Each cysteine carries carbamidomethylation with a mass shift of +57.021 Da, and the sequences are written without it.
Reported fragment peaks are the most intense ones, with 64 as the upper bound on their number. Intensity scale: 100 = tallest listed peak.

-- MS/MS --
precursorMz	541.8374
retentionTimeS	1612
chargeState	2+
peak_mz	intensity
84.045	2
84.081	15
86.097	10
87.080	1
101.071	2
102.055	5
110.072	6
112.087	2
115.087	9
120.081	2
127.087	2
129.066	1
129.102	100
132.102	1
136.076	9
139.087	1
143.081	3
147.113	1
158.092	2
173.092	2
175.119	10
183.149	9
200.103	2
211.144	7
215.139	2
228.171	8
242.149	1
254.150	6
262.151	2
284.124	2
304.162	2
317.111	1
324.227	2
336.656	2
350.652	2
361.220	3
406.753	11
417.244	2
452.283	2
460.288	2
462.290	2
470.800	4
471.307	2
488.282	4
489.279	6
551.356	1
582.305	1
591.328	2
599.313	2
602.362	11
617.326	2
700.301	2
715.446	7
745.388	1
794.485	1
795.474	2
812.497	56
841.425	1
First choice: [+43.0058]-VKPLLQVSR, confident
Elemental formula: C48H87N15O13; Monoisotopic mass: 1081.6608 Da; Matched intensity: 47%; Bonds covered: 8 of 8; Source protein: Myosin-9 (MYH9, P35579); Protein's organism: Homo sapiens; Neutral mass: 1081.660 Da; Order not shown by the fragments: none
Fragment ions: 84.045 = imm(Q-NH3); 84.081 = imm(K-NH3); 86.097 = imm(L/I); 101.071 = imm(Q); 112.087 = imm(R-NH3); 115.087 = a1; 143.081 = b1; 158.092 = y1-NH3; 175.119 = y1; 254.150 = b2-NH3; 262.151 = y2; 324.227 = int. PLL; 361.220 = y3; 406.753 = y7(2+); 452.283 = int. PLLQ; 462.290 = y8-NH3(2+); 470.800 = y8(2+); 489.279 = y4; 551.356 = int. PLLQV; 602.362 = y5; 715.446 = y6; 794.485 = y7-H2O; 795.474 = y7-NH3; 812.497 = y7

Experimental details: The specimen is from Homo sapiens. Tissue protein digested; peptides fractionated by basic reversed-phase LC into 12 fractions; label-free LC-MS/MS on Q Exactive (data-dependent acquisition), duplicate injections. The sample: material: lung tissue; clinical group: lung squamous cell carcinoma tumor; method: label-free LC-MS/MS, Q Exactive, basic reversed-phase fractionation; fraction: bRPLC fraction 02. The proteins had been digested by trypsin. Fragmented by HCD.